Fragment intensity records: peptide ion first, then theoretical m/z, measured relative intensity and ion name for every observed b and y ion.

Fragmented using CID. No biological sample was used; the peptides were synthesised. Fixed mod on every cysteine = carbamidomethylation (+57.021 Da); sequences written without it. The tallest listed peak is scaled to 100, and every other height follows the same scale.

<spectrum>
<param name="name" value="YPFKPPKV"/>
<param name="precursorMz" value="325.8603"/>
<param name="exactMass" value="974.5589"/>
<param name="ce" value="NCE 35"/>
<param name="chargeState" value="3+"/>
<masses>568.382 536.287 440.287 429.747 406.755 358.229 343.234 317.173 284.694 268.647 261.123 246.181 220.647 118.086</masses>
<heights>2 8 14 3 100 17 4 7 1 18 5 3 11 1</heights>
<ann>"y5" "b4" "y4" "b7(2+)" "y7(2+)" "y6(2+)" "y3" "b5(2+)" "y5(2+)" "b4(2+)" "b2" "y2" "y4(2+)" "y1"</ann>
</spectrum>

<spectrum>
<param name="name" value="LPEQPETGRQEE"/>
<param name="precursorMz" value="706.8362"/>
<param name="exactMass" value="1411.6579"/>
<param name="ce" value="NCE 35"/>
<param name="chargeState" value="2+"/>
<masses>1202.528 1073.486 1008.511 945.427 848.374 795.388 719.332 694.341 650.294 633.310 618.284 601.768 568.788 565.298 561.263 537.247 473.217 468.245 340.187</masses>
<heights>9 9 3 100 4 2 9 4 36 17 7 2 4 2 2 2 7 18 4</heights>
<ann>"y10" "y9" "b9" "y8" "y7" "b7" "y6" "b6" "y11(2+)" "b11(2+)" "y5" "y10(2+)" "b10(2+)" "b5" "y4" "y9(2+)" "y8(2+)" "b4" "b3"</ann>
</spectrum>

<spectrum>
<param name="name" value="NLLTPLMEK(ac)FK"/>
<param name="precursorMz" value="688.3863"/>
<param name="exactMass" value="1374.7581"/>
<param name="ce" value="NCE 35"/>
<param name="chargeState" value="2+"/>
<masses>1229.660 1148.638 1082.591 1035.554 934.507 912.486 837.454 783.443 724.370 652.403 631.365 615.334 593.329 574.823 541.799 518.281 467.757 464.287 442.266 341.218 294.181 228.134</masses>
<heights>4 40 3 71 100 1 6 2 2 3 2 1 5 5 1 3 4 2 45 29 2 9</heights>
<ann>"b10" "y9" "b9" "y8" "y7" "b8" "y6" "b7" "y5" "b6" "y10(2+)" "b10(2+)" "y4" "y9(2+)" "b9(2+)" "y8(2+)" "y7(2+)" "y3" "b4" "b3" "y2" "b2"</ann>
</spectrum>

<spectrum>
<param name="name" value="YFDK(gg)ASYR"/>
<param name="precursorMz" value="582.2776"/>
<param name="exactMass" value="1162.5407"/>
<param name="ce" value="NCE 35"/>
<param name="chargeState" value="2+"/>
<masses>1000.485 989.436 853.416 826.373 739.341 738.389 668.304 500.746 496.251 495.222 427.212 426.166 425.214 369.698 338.182 311.139 175.119</masses>
<heights>6 7 100 8 30 28 19 26 45 2 23 19 38 7 13 16 3</heights>
<ann>"y7" "b7" "y6" "b6" "b5" "y5" "b4" "y7(2+)" "y4" "b7(2+)" "y6(2+)" "b3" "y3" "y5(2+)" "y2" "b2" "y1"</ann>
</spectrum>

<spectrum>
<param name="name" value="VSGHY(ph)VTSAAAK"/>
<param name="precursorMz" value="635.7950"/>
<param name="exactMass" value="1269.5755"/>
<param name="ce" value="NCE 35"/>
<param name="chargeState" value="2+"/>
<masses>1124.477 1084.482 1053.440 1027.461 982.403 911.366 890.402 824.334 723.286 647.372 624.218 586.261 562.742 548.304 542.745 527.224 514.234 491.705 456.187 447.256 412.671 381.188 362.147 360.224 289.187 244.129 218.150</masses>
<heights>40 6 28 3 14 6 45 7 16 19 20 100 6 18 100 7 54 5 2 12 1 9 2 6 9 2 10</heights>
<ann>"b11" "y10" "b10" "y9" "b9" "b8" "y8" "b7" "b6" "y7" "b5" "y11(2+)" "b11(2+)" "y6" "y10(2+)" "b10(2+)" "y9(2+)" "b9(2+)" "b8(2+)" "y5" "b7(2+)" "b4" "b6(2+)" "y4" "y3" "b3" "y2"</ann>
</spectrum>

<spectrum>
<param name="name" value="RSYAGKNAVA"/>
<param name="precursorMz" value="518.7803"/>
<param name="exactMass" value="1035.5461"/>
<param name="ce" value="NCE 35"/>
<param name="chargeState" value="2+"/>
<masses>880.452 848.437 777.400 663.357 559.320 535.262 502.298 478.241 474.257 440.730 424.722 407.204 389.204 332.182 268.135 251.653 244.140 189.123</masses>
<heights>3 9 9 48 1 16 3 41 100 2 37 18 16 4 3 4 3 4</heights>
<ann>"y9" "b8" "b7" "b6" "y6" "b5" "y5" "b4" "b9(2+)" "y9(2+)" "b8(2+)" "b3" "b7(2+)" "b6(2+)" "b5(2+)" "y5(2+)" "b2" "y2"</ann>
</spectrum>

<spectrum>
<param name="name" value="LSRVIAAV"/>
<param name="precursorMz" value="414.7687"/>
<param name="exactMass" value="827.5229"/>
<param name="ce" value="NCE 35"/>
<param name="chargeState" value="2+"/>
<masses>715.446 711.451 640.414 628.414 569.377 472.313 456.293 373.245 358.227 357.224 356.229 320.711 285.192 260.160 201.123 189.123 118.086</masses>
<heights>2 100 51 4 42 1 4 3 1 5 54 3 2 17 2 24 3</heights>
<ann>"y7" "b7" "b6" "y6" "b5" "y5" "b4" "y4" "y7(2+)" "b3" "b7(2+)" "b6(2+)" "b5(2+)" "y3" "b2" "y2" "y1"</ann>
</spectrum>

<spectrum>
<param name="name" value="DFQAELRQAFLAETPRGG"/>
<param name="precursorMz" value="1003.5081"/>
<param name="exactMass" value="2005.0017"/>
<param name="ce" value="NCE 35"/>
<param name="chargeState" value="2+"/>
<masses>1620.802 1519.754 1390.711 1319.674 1206.590 1146.590 1059.522 1018.532 988.485 965.992 947.495 945.995 937.481 872.460 860.426 808.431 800.426 772.913 708.391 704.325 687.342 651.849 616.305 487.262 462.198 386.215</masses>
<heights>4 9 2 2 2 5 2 3 1 8 31 100 8 4 4 2 5 1 20 1 5 1 2 9 1 3</heights>
<ann>"b14" "b13" "b12" "b11" "b10" "y11" "b9" "y10" "b8" "b17(2+)" "y9" "y17(2+)" "b16(2+)" "y16(2+)" "b7" "y15(2+)" "y8" "y14(2+)" "y13(2+)" "b6" "y7" "y12(2+)" "y6" "y5" "b4" "y4"</ann>
</spectrum>

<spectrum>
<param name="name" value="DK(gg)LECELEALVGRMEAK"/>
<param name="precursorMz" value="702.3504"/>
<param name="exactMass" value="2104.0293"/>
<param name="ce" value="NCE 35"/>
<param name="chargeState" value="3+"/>
<masses>1315.620 1202.536 1131.499 995.508 979.969 974.545 944.451 903.508 889.372 879.929 874.440 817.897 814.409 790.424 760.329 753.376 691.356 673.361 658.314 608.840 601.772 600.299 552.298 487.776 471.256 358.172 218.150</masses>
<heights>1 1 1 4 3 3 17 3 3 3 100 62 1 6 1 27 12 6 16 4 3 4 3 5 14 12 5</heights>
<ann>"b10" "b9" "b8" "y16(2+)" "b16(2+)" "y9" "b15(2+)" "y8" "b6" "b14(2+)" "y15(2+)" "y14(2+)" "b13(2+)" "y7" "b5" "y13(2+)" "y6" "y12(2+)" "b10(2+)" "y11(2+)" "b9(2+)" "b4" "y10(2+)" "y9(2+)" "b3" "b2" "y2"</ann>
</spectrum>

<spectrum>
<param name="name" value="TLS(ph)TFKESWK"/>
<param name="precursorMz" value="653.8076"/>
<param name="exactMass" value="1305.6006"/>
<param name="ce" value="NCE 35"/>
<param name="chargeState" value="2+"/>
<masses>1160.502 1092.476 974.423 925.478 887.391 824.430 758.348 677.362 630.253 603.284 580.755 549.267 546.742 487.715 483.185 463.243 444.199 420.224 412.719 382.137 333.192 215.139</masses>
<heights>7 14 3 48 12 15 6 16 7 6 3 28 100 2 1 7 1 40 3 6 7 14</heights>
<ann>"b9" "y8" "b8" "y7" "b7" "y6" "b6" "y5" "b5" "y9(2+)" "b9(2+)" "y4" "y8(2+)" "b8(2+)" "b4" "y7(2+)" "b7(2+)" "y3" "y6(2+)" "b3" "y2" "b2"</ann>
</spectrum>